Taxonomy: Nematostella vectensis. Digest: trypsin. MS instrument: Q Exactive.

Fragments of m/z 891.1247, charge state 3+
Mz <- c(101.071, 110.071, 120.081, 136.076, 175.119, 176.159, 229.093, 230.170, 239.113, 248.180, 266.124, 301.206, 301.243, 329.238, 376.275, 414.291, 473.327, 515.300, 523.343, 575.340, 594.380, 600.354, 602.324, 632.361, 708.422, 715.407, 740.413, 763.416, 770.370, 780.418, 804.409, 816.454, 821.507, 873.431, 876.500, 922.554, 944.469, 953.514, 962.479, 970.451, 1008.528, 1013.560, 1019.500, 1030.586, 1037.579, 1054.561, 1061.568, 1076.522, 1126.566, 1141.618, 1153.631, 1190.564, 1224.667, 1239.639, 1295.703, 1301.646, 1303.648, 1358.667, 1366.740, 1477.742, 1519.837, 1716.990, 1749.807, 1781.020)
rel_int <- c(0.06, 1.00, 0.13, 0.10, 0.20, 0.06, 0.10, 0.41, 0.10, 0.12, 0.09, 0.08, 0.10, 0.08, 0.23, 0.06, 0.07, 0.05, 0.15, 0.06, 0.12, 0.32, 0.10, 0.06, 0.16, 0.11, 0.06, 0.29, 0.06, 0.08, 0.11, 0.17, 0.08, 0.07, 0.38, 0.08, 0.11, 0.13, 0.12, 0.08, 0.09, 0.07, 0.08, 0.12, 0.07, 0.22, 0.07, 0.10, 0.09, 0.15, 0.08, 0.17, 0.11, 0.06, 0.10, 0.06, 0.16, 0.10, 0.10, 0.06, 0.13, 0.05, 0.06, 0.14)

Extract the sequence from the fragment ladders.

Taking the precursor at m/z 891.1247 with its charge of 3+, we get a neutral mass of 2670.352 Da.

y ladder, read from the C-terminal end, beginning with water plus a proton (19.018):
y1 376.275: +357.257 = K(+229.16)
y2 523.343: +147.068 = F
y3 594.380: +71.037 = A
y4 708.422: +114.042 = N
y5 821.507: +113.085 = L/I
y6 922.554: +101.047 = T
y7 1037.579: +115.025 = D
Subtract the last y ion from the whole peptide (MH+): 1633.78 = residues left unassigned

Reading the b ions from the N-terminus, with a proton (1.007) as the start:
b1 301.206: +300.199 = A with the terminal +229.16
b2 414.291: +113.085 = L/I
b? 600.354: +186.063 = a gap that could be W, or A + D, or E + G
b? 763.416: +163.062 = Y
b? 876.500: +113.084 = L/I
b? 1013.560: +137.060 = H
b? 1141.618: +128.058 = Q
b? 1301.646: +160.028 = C(+57.02)
b? 1358.667: +57.021 = G
b? 1749.807: +391.140 = residues left unassigned

Given the precursor mass, the b ion at 1358.667 and the y ion at 1037.579 break bonds that are 276.12 apart: a gap that could be E + F

These steps get as far as (tmt)-AL<186.063>YLHQC(cam)G<276.12>DTLNAFK(tmt), leaving the gaps open. Each L may be isoleucine.

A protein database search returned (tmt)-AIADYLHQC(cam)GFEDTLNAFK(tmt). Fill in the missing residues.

AD accounts for the 186.063 gap (calc. 186.064).
FE accounts for the 276.12 gap (calc. 276.111).
Peptide mass: 2670.352 Da (calculated).

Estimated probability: 99%
Peak annotations: 101.071 is imm. Q, 110.071 is imm. H, 120.081 is imm. F, 136.076 is imm. Y, 230.170 is tag ion, 266.124 is internal-HQ, 301.206 is b1, 376.275 is y1, 414.291 is b2, 523.343 is y2, 594.380 is y3, 600.354 is b4, 708.422 is y4, 763.416 is b5, 821.507 is y5, 876.500 is b6, 922.554 is y6, 1013.560 is b7, 1037.579 is y7, 1141.618 is b8, 1301.646 is b9, 1358.667 is b10, 1749.807 is b13